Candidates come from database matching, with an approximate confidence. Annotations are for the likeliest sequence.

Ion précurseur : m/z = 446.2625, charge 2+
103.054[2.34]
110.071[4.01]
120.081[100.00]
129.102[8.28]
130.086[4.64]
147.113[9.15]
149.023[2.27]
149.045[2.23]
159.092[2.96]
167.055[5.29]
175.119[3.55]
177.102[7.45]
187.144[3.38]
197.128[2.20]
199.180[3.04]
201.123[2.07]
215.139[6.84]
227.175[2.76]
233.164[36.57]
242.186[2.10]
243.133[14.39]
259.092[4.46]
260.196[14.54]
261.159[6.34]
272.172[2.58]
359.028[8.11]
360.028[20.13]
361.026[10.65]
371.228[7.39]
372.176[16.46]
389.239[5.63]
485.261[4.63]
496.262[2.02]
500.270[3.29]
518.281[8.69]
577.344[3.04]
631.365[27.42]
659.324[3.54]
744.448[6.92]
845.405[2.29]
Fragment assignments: y1+ = 147.113, y2+ = 260.196, y3+ = 389.239, y4+ = 518.281, y5+ = 631.365, y6+ = 744.448, b2+ = 261.159, y1-H2O+ = 129.102, y1-NH3+ = 130.086, y2-H2O+ = 242.186, y3-H2O+ = 371.228, y4-H2O+ = 500.270, a2+ = 233.164, internal LL-CO = 199.180, internal LE-CO = 215.139, internal LL = 227.175, internal LE = 243.133, internal EE = 259.092, internal LEE = 372.176, internal LLEE = 485.261, Imm-F = 120.081
Peptide: FLLEELK
Match probability: 98%
Modified residues: none; Error: -1.0 ppm; Intensity explained: 77%; Bond coverage: 6 of 6; Order not fixed by the main ion series: none

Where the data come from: This sample is of Drosophila melanogaster origin. Proteins were proteolysed with trypsin. Instrument = Q Exactive; fragmentation = HCD.